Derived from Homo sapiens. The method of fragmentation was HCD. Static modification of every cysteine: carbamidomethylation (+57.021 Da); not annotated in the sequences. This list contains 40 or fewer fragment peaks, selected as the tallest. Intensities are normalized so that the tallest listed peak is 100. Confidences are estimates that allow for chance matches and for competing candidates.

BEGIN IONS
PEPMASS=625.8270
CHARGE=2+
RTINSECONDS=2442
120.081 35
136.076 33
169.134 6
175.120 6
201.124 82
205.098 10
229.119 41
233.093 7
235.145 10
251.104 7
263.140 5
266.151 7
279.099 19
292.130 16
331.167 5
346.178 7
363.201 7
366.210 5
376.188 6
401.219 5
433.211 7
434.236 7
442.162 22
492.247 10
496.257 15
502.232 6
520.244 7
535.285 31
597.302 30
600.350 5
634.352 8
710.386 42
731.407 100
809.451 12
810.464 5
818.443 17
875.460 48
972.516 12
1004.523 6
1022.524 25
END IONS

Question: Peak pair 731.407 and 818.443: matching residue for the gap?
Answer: The residue matching the gap of 87.036 is serine (S), residue mass 87.032.

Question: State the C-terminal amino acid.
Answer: That is arginine (R).

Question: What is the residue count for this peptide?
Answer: It contains 12 residues.

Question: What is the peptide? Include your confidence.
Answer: DIFGSPVTATSR [99%]

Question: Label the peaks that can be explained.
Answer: 120.081 (imm(F)); 175.120 (y1); 201.124 (a2); 205.098 (int. FG); 229.119 (b2); 292.130 (int. FGS); 346.178 (y3-NH3); 363.201 (y3); 366.210 (y7²⁺); 376.188 (b3); 433.211 (b4); 434.236 (y4); 492.247 (a5); 502.232 (b5-H2O); 520.244 (b5); 535.285 (y5); 634.352 (y6); 731.407 (y7); 818.443 (y8); 875.460 (y9); 1004.523 (y10-H2O); 1022.524 (y10)

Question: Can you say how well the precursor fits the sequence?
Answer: Taking 625.8224 as the calculated m/z, the error equals +7.3 ppm.